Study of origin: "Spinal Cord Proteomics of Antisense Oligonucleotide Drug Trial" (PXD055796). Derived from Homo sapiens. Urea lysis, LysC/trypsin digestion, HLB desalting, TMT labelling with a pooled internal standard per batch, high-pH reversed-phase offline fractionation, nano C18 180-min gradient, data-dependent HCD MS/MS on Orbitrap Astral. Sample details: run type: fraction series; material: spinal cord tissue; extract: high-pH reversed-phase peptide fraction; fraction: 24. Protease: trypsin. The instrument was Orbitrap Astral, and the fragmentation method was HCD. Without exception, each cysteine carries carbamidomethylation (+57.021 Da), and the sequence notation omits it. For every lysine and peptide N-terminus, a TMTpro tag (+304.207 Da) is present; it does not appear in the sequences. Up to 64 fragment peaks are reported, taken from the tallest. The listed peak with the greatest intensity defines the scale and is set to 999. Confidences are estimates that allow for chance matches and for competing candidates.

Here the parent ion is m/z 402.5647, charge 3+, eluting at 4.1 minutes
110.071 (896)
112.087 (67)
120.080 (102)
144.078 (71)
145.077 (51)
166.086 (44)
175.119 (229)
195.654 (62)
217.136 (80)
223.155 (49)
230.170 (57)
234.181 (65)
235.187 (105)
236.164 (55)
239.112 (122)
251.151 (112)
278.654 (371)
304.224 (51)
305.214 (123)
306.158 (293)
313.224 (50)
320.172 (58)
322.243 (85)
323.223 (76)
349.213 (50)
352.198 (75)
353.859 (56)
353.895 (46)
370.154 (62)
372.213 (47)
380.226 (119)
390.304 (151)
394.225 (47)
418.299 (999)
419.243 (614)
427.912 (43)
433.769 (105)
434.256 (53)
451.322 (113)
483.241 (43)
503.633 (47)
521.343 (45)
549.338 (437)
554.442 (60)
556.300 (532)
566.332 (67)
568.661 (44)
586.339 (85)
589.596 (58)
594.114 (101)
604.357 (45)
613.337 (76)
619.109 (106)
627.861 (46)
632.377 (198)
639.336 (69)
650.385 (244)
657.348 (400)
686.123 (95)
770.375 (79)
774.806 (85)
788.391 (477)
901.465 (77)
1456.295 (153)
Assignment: IMTHLMR
How sure: 99%
Mods: only the fixed ones
Theoretical neutral mass: 1204.6745 Da
Precursor error: -1.9 ppm
Matched intensity: 71%
Bond coverage: 6 of 6
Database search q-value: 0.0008
Organism: Homo sapiens
Peak assignments: {"y_1": 175.119, "y_2": 306.158, "y_3": 419.243, "y_4": 556.300, "y_4++": 278.654, "y_5": 657.348, "y_6": 788.391, "b_1": 418.299, "b_2": 549.338, "b_3": 650.385, "b_4++": 394.225, "y_5-H2O": 639.336, "y_5-H2O++": 320.172, "y_6-H2O": 770.375, "b_3-H2O": 632.377, "a_1": 390.304, "a_2": 521.343, "HL-CO internal": 223.155, "TH internal": 239.112, "HL internal": 251.151, "THL internal": 352.198, "MTH internal": 370.154, "imm. H": 110.071, "imm. R-NH3": 112.087, "cleaved tag": 305.214}